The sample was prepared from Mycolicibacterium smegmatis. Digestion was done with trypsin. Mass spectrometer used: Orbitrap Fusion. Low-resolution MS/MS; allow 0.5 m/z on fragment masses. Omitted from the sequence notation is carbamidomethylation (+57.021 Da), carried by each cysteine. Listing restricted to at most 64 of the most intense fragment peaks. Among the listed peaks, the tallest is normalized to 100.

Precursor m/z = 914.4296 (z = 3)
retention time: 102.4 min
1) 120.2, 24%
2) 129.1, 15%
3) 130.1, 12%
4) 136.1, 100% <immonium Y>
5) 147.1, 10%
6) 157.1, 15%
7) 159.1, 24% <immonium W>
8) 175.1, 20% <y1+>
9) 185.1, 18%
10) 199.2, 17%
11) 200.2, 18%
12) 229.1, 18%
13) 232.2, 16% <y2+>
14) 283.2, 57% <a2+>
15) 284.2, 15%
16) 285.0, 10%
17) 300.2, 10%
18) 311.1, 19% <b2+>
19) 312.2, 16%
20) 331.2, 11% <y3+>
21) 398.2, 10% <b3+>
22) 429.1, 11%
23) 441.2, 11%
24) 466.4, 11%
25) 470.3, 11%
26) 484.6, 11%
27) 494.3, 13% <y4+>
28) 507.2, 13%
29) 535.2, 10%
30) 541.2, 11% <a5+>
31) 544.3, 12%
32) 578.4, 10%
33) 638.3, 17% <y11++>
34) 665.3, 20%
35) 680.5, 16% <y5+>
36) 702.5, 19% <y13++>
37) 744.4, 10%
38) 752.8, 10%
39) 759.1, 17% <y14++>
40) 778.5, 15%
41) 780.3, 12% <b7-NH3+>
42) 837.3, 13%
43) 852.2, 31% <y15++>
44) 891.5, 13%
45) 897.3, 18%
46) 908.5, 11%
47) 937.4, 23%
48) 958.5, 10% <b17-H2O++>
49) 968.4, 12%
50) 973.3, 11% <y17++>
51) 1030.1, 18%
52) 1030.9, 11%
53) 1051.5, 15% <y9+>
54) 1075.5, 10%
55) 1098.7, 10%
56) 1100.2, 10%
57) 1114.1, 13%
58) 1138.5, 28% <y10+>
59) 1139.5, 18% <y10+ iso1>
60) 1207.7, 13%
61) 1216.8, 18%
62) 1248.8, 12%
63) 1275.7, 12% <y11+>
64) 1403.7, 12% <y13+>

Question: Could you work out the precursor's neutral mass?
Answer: 2740.267 Da, obtained as 3 × (m/z − 1.00728).

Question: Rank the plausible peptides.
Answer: FYSNGLDLEWLGAHSDQGAWYVGR, probability 0.99

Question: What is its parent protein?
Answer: Enoyl-CoA hydratase/isomerase (MSMEI_6380, I7GFX0), residues 54 to 77.